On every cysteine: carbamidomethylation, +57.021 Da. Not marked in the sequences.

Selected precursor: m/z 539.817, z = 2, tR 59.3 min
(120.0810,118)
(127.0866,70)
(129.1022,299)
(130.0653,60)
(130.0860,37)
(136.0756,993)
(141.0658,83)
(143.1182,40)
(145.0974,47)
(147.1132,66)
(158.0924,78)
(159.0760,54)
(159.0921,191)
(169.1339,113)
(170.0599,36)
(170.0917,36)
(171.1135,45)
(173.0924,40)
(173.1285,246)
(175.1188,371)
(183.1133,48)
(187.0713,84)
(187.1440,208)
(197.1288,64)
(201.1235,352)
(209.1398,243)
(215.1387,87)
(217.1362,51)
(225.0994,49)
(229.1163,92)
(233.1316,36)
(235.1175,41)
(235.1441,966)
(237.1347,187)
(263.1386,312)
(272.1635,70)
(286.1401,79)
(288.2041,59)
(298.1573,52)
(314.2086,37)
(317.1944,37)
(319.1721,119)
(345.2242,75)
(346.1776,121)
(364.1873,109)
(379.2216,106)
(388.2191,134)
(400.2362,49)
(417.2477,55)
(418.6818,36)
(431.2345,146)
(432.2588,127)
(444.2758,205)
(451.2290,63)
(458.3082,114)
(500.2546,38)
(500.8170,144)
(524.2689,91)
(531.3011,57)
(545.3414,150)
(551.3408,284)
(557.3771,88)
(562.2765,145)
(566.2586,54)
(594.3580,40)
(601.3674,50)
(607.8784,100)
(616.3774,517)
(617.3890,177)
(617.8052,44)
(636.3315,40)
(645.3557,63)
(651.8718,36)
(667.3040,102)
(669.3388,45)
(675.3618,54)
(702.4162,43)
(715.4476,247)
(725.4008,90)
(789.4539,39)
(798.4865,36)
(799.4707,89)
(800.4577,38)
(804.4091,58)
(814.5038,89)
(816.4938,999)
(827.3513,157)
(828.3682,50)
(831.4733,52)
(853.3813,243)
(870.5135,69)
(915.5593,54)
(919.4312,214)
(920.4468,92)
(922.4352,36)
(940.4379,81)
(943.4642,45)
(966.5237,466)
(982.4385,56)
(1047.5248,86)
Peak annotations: 175.12 y1 +R, 319.17 y3 +GS, 432.26 y4 +L, 545.34 y5 +L, 616.38 y6 +A, 715.45 y7 +V, 816.49 y8 +T, 915.56 y9 +V, 263.14 b2 +YV, 364.19 b3 +T, 158.09 y1-NH3, 798.49 y8-H2O, 400.24 y8-NH3++, 346.18 b3-H2O, 799.47 b8-H2O, 235.14 a2, 531.30 parent-NH3++, 143.12 int VA-CO, 171.11 int VA, 173.13 int VT-CO, 183.11 int VT-H2O, 201.12 int VT, 136.08 Y immonium
Peptide: YVTVALLGSR, probability 99%
Modified residues: none
Formula: C49H83N13O14
Explained intensity: 46%
Cleavages seen: 8 of 9
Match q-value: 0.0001
Protein: F5/8 type C domain-containing protein (LOC127367577, A0A8C4DJV4)
Protein positions: 140-149
Organism: Dicentrarchus labrax
Precursor neutral mass: 1077.619 Da
Apparently also in the isolation window: ADVVWKDEIMNAAR [z=3] - 187.07 b2, 286.14 b3, 317.19 y3, 431.23 y4, 562.28 y5, 675.36 y6, 919.43 y8, 1047.52 y9

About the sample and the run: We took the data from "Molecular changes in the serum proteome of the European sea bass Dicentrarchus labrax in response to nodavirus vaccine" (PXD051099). Source organism: Dicentrarchus labrax. Protease used: trypsin. Instrument | Orbitrap Exploris 480.